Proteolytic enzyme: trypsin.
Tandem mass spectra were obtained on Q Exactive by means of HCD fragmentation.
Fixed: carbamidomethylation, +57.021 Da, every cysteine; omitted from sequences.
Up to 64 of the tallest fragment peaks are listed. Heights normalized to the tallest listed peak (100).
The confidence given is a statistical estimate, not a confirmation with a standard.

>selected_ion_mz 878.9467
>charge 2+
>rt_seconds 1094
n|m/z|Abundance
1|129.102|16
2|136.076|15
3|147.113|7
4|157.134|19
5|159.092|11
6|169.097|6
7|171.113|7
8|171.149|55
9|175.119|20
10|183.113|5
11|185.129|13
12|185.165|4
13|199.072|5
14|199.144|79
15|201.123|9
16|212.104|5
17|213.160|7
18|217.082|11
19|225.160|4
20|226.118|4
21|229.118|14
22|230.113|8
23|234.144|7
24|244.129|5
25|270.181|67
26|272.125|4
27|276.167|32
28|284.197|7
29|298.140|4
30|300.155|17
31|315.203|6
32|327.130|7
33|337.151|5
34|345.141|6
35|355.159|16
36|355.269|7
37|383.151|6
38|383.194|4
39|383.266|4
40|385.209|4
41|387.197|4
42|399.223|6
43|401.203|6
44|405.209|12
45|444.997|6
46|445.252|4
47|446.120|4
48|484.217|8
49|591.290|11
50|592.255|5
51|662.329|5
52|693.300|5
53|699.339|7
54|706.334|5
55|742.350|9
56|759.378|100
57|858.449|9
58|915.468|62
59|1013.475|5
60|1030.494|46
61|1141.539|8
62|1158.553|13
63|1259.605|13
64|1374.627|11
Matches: {"VVALDTQN(deam)GVPAWETR": 0.99}
Calculated monoisotopic mass: 1755.8792 Da | Precursor error: -0.2 ppm
Marked peaks:
y1 +R 175.119
y2 +T 276.167
y3 +E 405.209
y4 +W 591.290
y5 +A 662.329
y6 +P 759.378
y7 +V 858.449
y8 +G 915.468
y9 +N(deam) 1030.494
y10 +Q 1158.553
y11 +T 1259.605
y12 +D 1374.627
b2 +VV 199.144
b3 +A 270.181
b4 +L 383.266
y3-H2O 387.197
y6-NH3 742.350
y9-NH3 1013.475
a2 171.149
a4 355.269
AL-CO internal 157.134
PA internal 169.097
VA internal 171.113
AL internal 185.129
DT-H2O internal 199.072
LD-CO internal 201.123
TQ-H2O internal 212.104
DT internal 217.082
LD internal 229.118
TQ internal 230.113
N(deam)GV internal 272.125
VAL internal 284.197
ALD internal 300.155
DTQ-H2O internal 327.130
DTQ internal 345.141
VALD internal 399.223
ALDT internal 401.203
PAWE internal 484.217
W immonium 159.092